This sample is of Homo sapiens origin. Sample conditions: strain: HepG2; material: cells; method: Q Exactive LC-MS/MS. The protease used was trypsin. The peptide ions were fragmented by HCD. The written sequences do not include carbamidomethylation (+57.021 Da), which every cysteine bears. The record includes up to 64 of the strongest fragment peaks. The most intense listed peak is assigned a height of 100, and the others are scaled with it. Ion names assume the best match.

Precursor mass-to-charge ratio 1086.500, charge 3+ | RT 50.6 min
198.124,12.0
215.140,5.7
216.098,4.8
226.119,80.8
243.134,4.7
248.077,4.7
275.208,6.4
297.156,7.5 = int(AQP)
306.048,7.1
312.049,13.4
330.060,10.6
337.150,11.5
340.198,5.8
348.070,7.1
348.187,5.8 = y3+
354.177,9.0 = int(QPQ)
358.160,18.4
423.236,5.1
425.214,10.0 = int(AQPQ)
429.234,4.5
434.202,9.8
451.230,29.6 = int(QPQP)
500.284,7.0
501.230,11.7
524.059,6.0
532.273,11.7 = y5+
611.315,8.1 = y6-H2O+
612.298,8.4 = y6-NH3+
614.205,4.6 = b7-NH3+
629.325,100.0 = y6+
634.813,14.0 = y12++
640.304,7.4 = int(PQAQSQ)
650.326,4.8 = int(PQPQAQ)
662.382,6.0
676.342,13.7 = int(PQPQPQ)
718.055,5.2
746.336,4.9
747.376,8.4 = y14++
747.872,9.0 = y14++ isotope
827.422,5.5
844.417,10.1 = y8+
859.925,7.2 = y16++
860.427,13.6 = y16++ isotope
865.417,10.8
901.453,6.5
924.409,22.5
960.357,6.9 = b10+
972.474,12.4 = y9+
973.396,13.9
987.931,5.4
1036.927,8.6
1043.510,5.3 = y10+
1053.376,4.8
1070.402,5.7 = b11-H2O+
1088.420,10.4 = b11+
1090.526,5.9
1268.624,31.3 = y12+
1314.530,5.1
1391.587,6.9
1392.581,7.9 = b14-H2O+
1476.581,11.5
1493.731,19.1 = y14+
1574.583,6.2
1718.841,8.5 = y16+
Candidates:
#1 DGGGENTEEAQPQPQPQPQPQAQSQPPSSNK selected as M+1 [0.70]
#2 DGGGENTEEAQPQPQ(deam)PQPQPQAQSQPPSSNK [0.10]
#3 DGGGENTEEAQPQ(deam)PQPQPQPQAQSQPPSSNK [0.10]
Protein's organism: Homo sapiens